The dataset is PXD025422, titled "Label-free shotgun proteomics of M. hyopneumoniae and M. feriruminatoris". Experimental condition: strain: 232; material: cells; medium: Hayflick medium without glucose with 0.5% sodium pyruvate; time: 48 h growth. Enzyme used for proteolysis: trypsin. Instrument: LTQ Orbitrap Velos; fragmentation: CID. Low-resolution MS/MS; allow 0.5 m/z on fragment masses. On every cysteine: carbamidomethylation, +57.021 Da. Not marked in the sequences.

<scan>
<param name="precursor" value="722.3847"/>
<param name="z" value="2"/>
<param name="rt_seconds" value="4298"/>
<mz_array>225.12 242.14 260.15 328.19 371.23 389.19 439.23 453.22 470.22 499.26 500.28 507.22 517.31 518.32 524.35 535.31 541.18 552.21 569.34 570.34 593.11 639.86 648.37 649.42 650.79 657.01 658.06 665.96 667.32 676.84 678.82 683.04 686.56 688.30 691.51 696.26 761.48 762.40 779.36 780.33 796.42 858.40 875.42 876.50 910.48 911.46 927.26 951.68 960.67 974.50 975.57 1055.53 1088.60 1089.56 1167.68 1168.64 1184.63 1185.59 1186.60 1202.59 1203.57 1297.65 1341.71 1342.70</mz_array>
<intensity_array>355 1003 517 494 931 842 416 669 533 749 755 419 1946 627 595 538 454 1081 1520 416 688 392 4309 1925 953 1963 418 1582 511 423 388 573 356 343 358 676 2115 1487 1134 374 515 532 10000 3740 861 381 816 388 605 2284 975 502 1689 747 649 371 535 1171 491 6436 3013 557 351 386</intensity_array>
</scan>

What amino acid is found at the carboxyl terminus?
K, lysine.

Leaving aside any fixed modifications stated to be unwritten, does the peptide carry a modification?
No modifications to list.

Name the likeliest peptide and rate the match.
LQNNVNLMQELK [0.99]

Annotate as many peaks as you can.
225.12 b2-NH3 | 242.14 b2 | 260.15 y2 | 328.19 a3 | 371.23 y3-H2O | 389.19 y3 | 453.22 b4-NH3 | 470.22 b4 | 499.26 y4-H2O | 500.28 y4-NH3 | 517.31 y4 | 518.32 y4 isotope | 552.21 b5-NH3 | 569.34 b5 | 570.34 b5 isotope | 648.37 y5 | 649.42 y5 isotope | 657.01 y11-H2O++ | 665.96 y11++ | 761.48 y6 | 779.36 b7-NH3 | 780.33 b7-NH3 isotope | 796.42 b7 | 858.40 y7-NH3 | 875.42 y7 | 876.50 y7 isotope | 910.48 b8-NH3 | 911.46 b8-NH3 isotope | 974.50 y8 | 975.57 y8 isotope | 1055.53 b9 | 1088.60 y9 | 1089.56 y9 isotope | 1167.68 b10-NH3 | 1168.64 b10-NH3 isotope | 1185.59 y10-NH3 | 1186.60 y10-NH3 isotope | 1202.59 y10 | 1203.57 y10 isotope | 1297.65 b11